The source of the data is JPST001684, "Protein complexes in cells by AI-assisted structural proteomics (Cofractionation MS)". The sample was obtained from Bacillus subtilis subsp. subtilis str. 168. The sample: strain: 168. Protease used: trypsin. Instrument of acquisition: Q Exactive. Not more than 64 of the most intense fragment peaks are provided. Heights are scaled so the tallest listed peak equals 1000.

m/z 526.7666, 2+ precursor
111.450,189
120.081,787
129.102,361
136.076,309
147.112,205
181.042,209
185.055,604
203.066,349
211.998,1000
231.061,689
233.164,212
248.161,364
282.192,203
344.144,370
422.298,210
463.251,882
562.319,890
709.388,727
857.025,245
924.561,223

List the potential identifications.
  DDLFVTNTK (confidence 99%)

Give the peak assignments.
[(120.081, "immonium F"), (129.102, "y_1-18"), (147.112, "y_1"), (203.066, "a_2"), (231.061, "b_2"), (248.161, "y_2"), (344.144, "b_3"), (463.251, "y_4"), (562.319, "y_5"), (709.388, "y_6")]

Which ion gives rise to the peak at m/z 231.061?
The peak at m/z 231.061 belongs to b_2, i.e. the first 2 residues (DD), charge 1+.

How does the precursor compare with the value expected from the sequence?
theoretical_mz=526.7666; error=+0.1 ppm.